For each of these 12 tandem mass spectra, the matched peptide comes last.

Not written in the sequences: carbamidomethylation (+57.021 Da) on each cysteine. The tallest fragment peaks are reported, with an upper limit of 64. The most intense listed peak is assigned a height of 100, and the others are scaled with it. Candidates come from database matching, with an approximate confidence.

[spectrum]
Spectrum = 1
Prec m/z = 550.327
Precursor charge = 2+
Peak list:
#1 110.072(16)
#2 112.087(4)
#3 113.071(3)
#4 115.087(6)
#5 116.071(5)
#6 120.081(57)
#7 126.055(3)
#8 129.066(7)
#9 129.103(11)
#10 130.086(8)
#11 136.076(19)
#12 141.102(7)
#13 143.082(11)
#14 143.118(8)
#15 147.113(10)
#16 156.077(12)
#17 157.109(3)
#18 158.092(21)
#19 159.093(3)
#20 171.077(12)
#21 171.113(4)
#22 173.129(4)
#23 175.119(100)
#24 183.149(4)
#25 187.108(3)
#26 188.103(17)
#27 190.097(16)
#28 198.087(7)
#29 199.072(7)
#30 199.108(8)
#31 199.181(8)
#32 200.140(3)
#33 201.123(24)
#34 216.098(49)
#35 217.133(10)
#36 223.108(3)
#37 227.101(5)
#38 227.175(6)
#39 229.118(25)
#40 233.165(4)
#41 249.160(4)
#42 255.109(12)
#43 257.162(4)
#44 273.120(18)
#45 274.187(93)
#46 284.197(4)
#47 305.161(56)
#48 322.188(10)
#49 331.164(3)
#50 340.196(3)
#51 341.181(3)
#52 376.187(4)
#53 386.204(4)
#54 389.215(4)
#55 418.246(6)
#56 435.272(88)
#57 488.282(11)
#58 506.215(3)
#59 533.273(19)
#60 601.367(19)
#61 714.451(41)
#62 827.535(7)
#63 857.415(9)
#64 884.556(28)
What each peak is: y1 +R 175.119, y2 +V 274.187, y3 +D 389.215, y4 +V 488.282, y5 +I 601.367, y6 +L 714.451, y7 +I 827.535, y8 +G 884.556, b2 +NT 216.098, b3 +G 273.120, b4 +I 386.204, y1-H2O 157.109, y1-NH3 158.092, y2-NH3 257.162, b2-H2O 198.087, b2-NH3 199.072, b3-H2O 255.109, a2 188.103, internal-GI-CO 143.118, internal-GI 171.113, internal-IL-CO 199.181, internal-IL 227.175, internal-GIL 284.197, R-NH3 immonium 112.087
Likeliest peptide: NTGILIVDVR
Est. probability: 99%
Neutral mass: 1098.639 Da | Residues whose order the peaks leave open: N1-T2

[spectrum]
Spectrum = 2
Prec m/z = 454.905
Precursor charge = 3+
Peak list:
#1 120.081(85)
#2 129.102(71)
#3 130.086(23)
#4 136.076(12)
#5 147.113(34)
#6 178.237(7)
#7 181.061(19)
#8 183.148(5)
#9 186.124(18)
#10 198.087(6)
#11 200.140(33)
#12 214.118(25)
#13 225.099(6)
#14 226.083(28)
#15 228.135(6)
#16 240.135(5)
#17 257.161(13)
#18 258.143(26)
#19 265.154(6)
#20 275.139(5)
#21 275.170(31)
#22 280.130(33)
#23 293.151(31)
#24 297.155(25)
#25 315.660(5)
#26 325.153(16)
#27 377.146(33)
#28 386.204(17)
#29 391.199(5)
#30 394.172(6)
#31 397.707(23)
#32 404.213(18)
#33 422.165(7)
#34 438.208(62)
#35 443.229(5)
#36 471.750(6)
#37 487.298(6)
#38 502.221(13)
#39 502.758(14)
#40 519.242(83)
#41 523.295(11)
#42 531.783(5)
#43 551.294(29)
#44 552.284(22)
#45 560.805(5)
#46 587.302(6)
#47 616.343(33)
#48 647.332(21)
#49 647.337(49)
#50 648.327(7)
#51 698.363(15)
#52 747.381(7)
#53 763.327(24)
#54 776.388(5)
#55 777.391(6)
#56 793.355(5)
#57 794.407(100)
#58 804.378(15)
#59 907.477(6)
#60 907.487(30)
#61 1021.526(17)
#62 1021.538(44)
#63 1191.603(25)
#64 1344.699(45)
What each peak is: y1 +K 147.113, y2 +Q 275.170, y3 +E 404.213, y4 +D 519.242, y5 +K 647.337, y6 +F 794.407, y6^2 397.707, y7 +I 907.487, y8 +N 1021.526, y9^2 +V 560.805, y1-H2O 129.102, y1-NH3 130.086, y2-H2O 257.161, y2-NH3 258.143, y3-H2O 386.204, y4-NH3 502.221, y5-NH3^2 315.660, y6-H2O 776.388, y6-NH3 777.391, y8-NH3^2 502.758, b2-H2O 225.099, b2-NH3 226.083, b3-NH3 325.153, b4-H2O 438.208, b5-H2O 551.294, b5-NH3 552.284, b6-H2O 698.363, internal-NV-CO 186.124, internal-NI-CO 200.140, internal-NV 214.118, internal-NI 228.135, internal-FKD 391.199, F immonium 120.081
Likeliest peptide: QNVNIFKDEQK
Est. probability: 99%
Neutral mass: 1361.693 Da | Residues whose order the peaks leave open: Q1-N2

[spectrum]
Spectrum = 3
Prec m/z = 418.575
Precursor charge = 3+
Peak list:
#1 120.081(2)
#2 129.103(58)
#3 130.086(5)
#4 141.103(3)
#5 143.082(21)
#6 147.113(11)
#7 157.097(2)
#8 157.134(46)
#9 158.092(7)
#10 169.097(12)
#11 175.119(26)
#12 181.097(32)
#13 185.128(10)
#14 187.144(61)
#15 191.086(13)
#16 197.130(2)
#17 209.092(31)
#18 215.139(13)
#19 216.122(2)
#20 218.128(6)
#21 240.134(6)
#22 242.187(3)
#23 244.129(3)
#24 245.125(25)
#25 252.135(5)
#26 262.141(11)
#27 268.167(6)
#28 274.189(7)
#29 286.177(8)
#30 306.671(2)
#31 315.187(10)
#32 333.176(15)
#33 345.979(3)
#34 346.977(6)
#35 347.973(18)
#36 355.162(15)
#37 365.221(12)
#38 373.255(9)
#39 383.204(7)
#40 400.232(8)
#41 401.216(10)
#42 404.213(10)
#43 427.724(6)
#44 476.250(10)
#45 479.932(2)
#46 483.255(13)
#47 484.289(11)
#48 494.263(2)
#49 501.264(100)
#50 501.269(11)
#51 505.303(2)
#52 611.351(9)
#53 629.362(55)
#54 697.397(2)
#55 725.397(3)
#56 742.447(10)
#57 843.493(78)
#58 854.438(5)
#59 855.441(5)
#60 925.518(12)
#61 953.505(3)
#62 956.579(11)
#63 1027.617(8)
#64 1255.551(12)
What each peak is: y1 +K 147.113, y2 +D 262.141, y3 +A 333.176, y4 +A 404.213, y5 +P 501.264, y6 +K 629.362, y6^2 315.187, y7 +I 742.447, y8 +T 843.493, y9 +I 956.579, y10 +A 1027.617, y1-H2O 129.103, y1-NH3 130.086, y2-H2O 244.129, y5-H2O 483.255, y6-H2O 611.351, y6-NH3^2 306.671, y10-H2O^2 505.303, b2-H2O 209.092, b5-H2O 494.263, internal-PA-CO 141.103, internal-AA 143.082, internal-AI-CO 157.134, internal-PA 169.097, internal-AI 185.128, internal-IT-CO 187.144, internal-IT-H2O 197.130, internal-IT 215.139, internal-PAA 240.134, internal-IK 242.187, internal-AIT-H2O 268.167, internal-AIT 286.177, internal-PAAD 355.162
Likeliest peptide: EPAITIKPAADK
Est. probability: 99%
Source protein: Eukaryotic translation initiation factor 4 gamma 2 (LOC113508571, A0A7E5X4D0) | Neutral mass: 1252.703 Da | Residues whose order the peaks leave open: E1-P2

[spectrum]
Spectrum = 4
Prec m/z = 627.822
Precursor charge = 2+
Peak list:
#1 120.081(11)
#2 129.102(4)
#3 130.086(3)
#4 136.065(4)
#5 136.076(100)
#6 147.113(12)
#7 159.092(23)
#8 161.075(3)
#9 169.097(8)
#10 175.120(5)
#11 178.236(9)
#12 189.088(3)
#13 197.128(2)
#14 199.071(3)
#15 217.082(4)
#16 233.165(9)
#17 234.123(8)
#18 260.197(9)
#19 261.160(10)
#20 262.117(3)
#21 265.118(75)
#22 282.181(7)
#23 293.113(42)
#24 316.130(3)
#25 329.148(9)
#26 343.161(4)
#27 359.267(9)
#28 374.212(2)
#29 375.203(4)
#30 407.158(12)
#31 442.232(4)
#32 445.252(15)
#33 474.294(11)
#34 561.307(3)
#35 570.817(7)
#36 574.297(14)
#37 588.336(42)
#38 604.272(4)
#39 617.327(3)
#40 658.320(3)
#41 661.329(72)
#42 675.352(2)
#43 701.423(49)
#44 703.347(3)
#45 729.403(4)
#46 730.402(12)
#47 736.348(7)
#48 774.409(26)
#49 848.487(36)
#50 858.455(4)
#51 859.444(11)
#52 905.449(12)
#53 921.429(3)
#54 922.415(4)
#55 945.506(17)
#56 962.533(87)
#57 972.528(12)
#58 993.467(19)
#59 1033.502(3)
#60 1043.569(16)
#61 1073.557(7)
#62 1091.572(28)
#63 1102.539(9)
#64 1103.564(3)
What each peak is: y1 +K 147.113, y2 +L 260.197, y3 +V 359.267, y4 +D 474.294, y5 +N 588.336, y6 +I 701.423, y7 +F 848.487, y8 +N 962.533, y9 +E 1091.572, b2 +YE 293.113, b3 +N 407.158, y1-H2O 129.102, y1-NH3 130.086, y8-NH3 945.506, y9-H2O 1073.557, a2 265.118, internal-FI-CO 233.165, internal-NF-CO 234.123, internal-FI 261.160, internal-NF 262.117, internal-NDV 329.148, internal-IND 343.161, internal-NFI 375.203, internal-INDV 442.232, F immonium 120.081, Y immonium 136.076
Likeliest peptide: YENFINDVLK
Est. probability: 99%
Source protein: Protein UXT homolog (LOC113498754, A0A7E5W262) | Neutral mass: 1253.629 Da | Residues whose order the peaks leave open: none

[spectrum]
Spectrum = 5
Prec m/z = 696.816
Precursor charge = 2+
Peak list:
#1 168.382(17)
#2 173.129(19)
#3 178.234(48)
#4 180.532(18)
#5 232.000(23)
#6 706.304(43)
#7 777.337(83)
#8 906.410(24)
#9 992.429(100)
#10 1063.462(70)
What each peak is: y6 706.304, y7 +A 777.337, y9 +SQ 992.429, y10 +A 1063.462, a2 173.129
Likeliest peptide: LSEASQAADESER
Est. probability: 90%
Neutral mass: 1391.617 Da | Residues whose order the peaks leave open: L1-E3, S5-Q6, A8-R13

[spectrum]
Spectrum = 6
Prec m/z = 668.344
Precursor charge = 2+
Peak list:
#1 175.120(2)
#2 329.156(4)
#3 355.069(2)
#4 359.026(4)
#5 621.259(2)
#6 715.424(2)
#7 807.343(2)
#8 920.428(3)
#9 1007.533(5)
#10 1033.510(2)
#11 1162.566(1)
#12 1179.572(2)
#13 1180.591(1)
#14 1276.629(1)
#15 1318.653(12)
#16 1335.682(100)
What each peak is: y1 +R 175.120, y6 715.424, y8 +YE 1007.533, y10 +GD 1179.572, b3 +RGD 329.156, b5 +YE 621.259, b6 +W 807.343, b7 +I 920.428, b8 +I 1033.510, y10-NH3 1162.566, precursor 1335.682
Likeliest peptide: RGDYEWIIAGR
Est. probability: 99%
Neutral mass: 1334.673 Da | Residues whose order the peaks leave open: G2-D3, Y4-E5, A9-G10

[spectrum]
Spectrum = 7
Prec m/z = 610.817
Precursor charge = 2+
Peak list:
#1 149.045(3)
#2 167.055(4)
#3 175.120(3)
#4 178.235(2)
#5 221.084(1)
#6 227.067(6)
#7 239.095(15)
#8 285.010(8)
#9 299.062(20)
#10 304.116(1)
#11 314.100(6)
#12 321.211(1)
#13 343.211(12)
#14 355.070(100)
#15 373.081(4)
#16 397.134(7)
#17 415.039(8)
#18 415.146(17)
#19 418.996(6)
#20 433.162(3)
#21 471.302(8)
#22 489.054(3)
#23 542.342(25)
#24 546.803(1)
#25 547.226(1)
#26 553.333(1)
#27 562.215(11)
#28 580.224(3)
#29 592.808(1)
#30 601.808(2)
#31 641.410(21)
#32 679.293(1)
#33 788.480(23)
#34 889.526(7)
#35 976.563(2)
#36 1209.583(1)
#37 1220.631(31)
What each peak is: y1 +R 175.120, y3 +PA 343.211, y4 +K 471.302, y5 +A 542.342, y6 +V 641.410, y6^2 321.211, y7 +F 788.480, y8 +T 889.526, y9 +S 976.563, b4 433.162, b5 +F 580.224, b6 +V 679.293, b2-H2O 227.067, b3-H2O 314.100, b4-H2O 415.146, b5-H2O 562.215, a3 304.116, precursor-H2O^2 601.808, precursor 1220.631
Likeliest peptide: (+42.01)-SDSTFVAKPAR
Est. probability: 99%
Source protein: SHC-transforming protein 1 (LOC113496933, A0A7E5VUX3) | Neutral mass: 1219.619 Da | Residues whose order the peaks leave open: S1-D2, P9-A10

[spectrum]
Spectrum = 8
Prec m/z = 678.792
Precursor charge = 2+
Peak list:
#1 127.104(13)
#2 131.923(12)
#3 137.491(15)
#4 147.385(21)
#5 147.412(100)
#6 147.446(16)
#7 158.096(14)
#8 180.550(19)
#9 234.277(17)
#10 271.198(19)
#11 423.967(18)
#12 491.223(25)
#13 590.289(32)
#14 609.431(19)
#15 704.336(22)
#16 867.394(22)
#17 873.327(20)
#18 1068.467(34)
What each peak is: y5 491.223, y6 +V 590.289, y7 +N 704.336, y8 +Y 867.394, y10 +SN 1068.467
Likeliest peptide: SNSSNYNVSGGDR
Est. probability: 90%
Source protein: RNA-binding protein cabeza isoform X1 (LOC113506083, A0A7E5WW35) | Neutral mass: 1355.569 Da | Residues whose order the peaks leave open: S1-S3, S4-N5, S9-R13

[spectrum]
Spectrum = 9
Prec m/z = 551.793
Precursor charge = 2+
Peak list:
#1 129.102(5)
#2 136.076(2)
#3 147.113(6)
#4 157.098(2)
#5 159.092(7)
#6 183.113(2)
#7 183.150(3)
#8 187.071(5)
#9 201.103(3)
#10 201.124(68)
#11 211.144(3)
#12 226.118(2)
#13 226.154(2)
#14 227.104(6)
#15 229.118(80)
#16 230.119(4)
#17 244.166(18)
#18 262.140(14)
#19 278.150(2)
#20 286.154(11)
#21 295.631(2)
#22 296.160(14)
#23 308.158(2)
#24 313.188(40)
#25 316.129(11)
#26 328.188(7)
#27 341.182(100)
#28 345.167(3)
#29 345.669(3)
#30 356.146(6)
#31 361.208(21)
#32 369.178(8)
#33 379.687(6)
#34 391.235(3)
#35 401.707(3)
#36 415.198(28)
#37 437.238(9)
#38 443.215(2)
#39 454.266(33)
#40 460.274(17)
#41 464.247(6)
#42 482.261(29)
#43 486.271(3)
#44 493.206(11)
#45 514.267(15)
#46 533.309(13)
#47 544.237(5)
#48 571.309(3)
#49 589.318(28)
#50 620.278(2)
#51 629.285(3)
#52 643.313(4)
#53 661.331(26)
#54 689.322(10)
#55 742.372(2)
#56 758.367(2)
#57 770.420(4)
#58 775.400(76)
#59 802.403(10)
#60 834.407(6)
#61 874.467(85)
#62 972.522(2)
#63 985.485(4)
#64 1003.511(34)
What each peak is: y1 +K 147.113, y2 +D 262.140, y3 +V 361.208, y4 +V 460.274, y5 +E 589.318, y6 +W 775.400, y7 +V 874.467, y8 +E 1003.511, b2 +VE 229.118, b3 +V 328.188, b4 +W 514.267, b5 +E 643.313, b6 +V 742.372, y1-H2O 129.102, y5-H2O 571.309, y6-NH3 758.367, y6-NH3^2 379.687, a2 201.124, a4 486.271, internal-VW 286.154, internal-WE 316.129, internal-EVW 415.198, internal-EVVD 443.215, internal-EVWE 544.237, W immonium 159.092
Likeliest peptide: VEVWEVVDK
Est. probability: 99%
Neutral mass: 1101.571 Da | Residues whose order the peaks leave open: none

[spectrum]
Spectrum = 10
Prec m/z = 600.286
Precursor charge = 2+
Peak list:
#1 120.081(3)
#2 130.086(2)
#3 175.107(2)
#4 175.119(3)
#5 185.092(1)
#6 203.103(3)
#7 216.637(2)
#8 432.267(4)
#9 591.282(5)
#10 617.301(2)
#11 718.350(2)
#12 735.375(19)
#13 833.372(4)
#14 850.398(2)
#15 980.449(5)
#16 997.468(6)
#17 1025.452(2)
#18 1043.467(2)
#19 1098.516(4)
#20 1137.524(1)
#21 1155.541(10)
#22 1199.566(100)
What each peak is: y1 +R 175.119, y3 +TR 432.267, y6 +TSD 735.375, y7 +D 850.398, y8 +F 997.468, y9 +T 1098.516, b2 +TT 203.103, b9 1025.452, y5-NH3 617.301, y6-NH3 718.350, y7-NH3 833.372, y8-NH3 980.449, b2-H2O 185.092, a2 175.107, precursor-H2O^2 591.282, precursor 1199.566, F immonium 120.081
Likeliest peptide: TTFDTSDTRR
Est. probability: 99%
Neutral mass: 1198.557 Da | Residues whose order the peaks leave open: T5-D7, T8-R9

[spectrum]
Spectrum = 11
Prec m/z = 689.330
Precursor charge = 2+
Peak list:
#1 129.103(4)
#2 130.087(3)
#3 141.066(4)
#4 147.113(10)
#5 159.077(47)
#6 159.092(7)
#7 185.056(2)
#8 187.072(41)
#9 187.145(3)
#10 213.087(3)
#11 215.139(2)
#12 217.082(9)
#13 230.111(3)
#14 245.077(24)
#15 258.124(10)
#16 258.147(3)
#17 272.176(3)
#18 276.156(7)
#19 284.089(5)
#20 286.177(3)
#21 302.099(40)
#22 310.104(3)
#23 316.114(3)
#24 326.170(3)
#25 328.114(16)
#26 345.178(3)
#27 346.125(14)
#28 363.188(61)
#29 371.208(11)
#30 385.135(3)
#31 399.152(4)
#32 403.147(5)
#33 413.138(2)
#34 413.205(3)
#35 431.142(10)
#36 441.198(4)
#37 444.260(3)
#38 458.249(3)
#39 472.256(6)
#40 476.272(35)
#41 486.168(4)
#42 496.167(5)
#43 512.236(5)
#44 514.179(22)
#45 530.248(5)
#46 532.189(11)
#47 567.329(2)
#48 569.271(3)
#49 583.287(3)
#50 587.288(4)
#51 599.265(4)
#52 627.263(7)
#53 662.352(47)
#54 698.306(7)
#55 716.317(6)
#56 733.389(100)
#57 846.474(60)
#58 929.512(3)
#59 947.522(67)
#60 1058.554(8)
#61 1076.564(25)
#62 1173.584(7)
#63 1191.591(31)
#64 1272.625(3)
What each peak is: y1 +K 147.113, y2 +E 276.156, y3 +S 363.188, y4 +I 476.272, y5 +W 662.352, y6 +A 733.389, y7 +I 846.474, y8 +T 947.522, y9 +E 1076.564, y10 +D 1191.591, b2 +DA 187.072, b3 +D 302.099, b4 +E 431.142, b5 +T 532.189, b7 +IA 716.317, y1-H2O 129.103, y1-NH3 130.087, y2-H2O 258.147, y3-H2O 345.178, y8-H2O 929.512, y9-H2O 1058.554, y10-H2O 1173.584, y10-H2O^2 587.288, b3-H2O 284.089, b5-H2O 514.179, b6-H2O 627.263, b7-H2O 698.306, a2 159.077, a4 403.147, internal-TI-CO 187.145, internal-TI 215.139, internal-SE 217.082, internal-DE 245.077, internal-AW 258.124, internal-TIA 286.177, internal-ADE 316.114, internal-DET-H2O 328.114, internal-DET 346.125, internal-IAW 371.208, internal-TIAW 472.256, W immonium 159.092
Likeliest peptide: DADETIAWISEK
Est. probability: 99%
Neutral mass: 1376.645 Da | Residues whose order the peaks leave open: D1-A2

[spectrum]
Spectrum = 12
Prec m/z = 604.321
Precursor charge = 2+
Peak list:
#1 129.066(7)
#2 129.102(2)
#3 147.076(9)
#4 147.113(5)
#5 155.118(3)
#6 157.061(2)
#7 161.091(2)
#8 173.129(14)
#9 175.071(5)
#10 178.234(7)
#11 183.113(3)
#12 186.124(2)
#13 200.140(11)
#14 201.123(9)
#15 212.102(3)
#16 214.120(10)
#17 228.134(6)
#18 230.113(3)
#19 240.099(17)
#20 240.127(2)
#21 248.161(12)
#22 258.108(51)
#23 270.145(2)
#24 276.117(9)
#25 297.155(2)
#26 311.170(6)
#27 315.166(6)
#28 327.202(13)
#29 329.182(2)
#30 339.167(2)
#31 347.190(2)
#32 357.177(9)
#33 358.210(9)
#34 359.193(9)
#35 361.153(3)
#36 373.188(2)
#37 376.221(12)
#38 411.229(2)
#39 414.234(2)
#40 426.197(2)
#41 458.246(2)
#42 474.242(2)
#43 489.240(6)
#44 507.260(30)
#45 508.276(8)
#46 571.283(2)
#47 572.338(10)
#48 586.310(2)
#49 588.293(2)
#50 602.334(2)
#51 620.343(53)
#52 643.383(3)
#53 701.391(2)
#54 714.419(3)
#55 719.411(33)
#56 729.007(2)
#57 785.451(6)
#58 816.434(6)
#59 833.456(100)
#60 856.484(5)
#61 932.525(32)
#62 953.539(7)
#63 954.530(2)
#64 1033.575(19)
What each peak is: y1 +K 147.113, y2 +T 248.161, y3 +Q 376.221, y4 +M 507.260, y5 +L 620.343, y6 +V 719.411, y7 +N 833.456, y8 +V 932.525, y9 +T 1033.575, b2 +SS 175.071, b3 +T 276.117, b6 +VNV 588.293, y1-H2O 129.102, y3-H2O 358.210, y3-NH3 359.193, y5-H2O 602.334, y7-NH3 816.434, b2-H2O 157.061, b3-H2O 258.108, b4-H2O 357.177, a2 147.076, internal-TV-CO 173.129, internal-TV-H2O 183.113, internal-VN-CO 186.124, internal-TV 201.123, internal-QT-H2O 212.102, internal-VN 214.120, internal-QT 230.113, internal-TVN-H2O 297.155, internal-TVN 315.166, internal-NVL 327.202, internal-MQT 361.153, internal-LMQ 373.188, internal-TVNV 414.234, internal-NVLM 458.246
Likeliest peptide: SSTVNVLMQTK
Est. probability: 99%
Neutral mass: 1206.627 Da | Residues whose order the peaks leave open: none

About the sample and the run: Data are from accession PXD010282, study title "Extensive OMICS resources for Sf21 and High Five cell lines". Organisms in this study: Spodoptera frugiperda and Trichoplusia ni. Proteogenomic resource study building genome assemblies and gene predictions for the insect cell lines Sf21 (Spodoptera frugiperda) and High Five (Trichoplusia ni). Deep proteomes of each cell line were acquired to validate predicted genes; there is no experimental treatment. Digestion enzyme: trypsin. Where isotope peaks gave a fragment's charge, it was converted to its singly charged m/z.